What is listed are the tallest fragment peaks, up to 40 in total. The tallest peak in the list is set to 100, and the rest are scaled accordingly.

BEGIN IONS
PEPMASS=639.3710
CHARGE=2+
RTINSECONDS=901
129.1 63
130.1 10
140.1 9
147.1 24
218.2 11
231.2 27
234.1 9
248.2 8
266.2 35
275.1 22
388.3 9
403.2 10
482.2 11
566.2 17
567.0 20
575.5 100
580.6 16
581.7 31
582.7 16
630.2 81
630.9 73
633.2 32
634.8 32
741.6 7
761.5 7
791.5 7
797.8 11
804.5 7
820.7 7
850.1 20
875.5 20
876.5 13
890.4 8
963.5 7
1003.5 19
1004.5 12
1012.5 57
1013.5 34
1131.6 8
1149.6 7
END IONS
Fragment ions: {"147.1": "y1", "275.1": "y2", "388.3": "y3", "804.5": "y7", "875.5": "y8", "1012.5": "y9", "1149.6": "y10", "575.5": "y10^2", "266.2": "b2", "403.2": "b3", "761.5": "b7", "890.4": "b8", "1003.5": "b9", "129.1": "y1-18", "248.2": "b2-18", "566.2": "b10^2 or y10-18^2", "630.2": "p-18^2", "876.5": "y8+i", "1004.5": "b9+i", "1013.5": "y9+i"}
Peptide call: KHHASISELKK
Reliability: firm, 99%
Next best: -
Modified residues: none | Molecular formula: C56H96N18O16 | Monoisotopic mass: 1276.7252 Da | Error: +1.8 ppm | Share of listed intensity explained: 60% | Cleavages seen: 8 of 10 | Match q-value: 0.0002 | Protein: Protein 4.1 (Epb41, P48193) | Organism: Mus musculus | Precursor neutral mass: 1276.727 Da | Order not fixed by the main ion series: S5-S7

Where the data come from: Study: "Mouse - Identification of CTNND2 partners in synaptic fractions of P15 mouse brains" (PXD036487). Species: Mus musculus. The sample: strain: Swiss; material: brain synaptic membrane fraction; time: postnatal day 15. Protease for the digest: trypsin. Spectra from Orbitrap Fusion, fragmentation method HCD. MS2 resolution: low (0.5 m/z tolerance).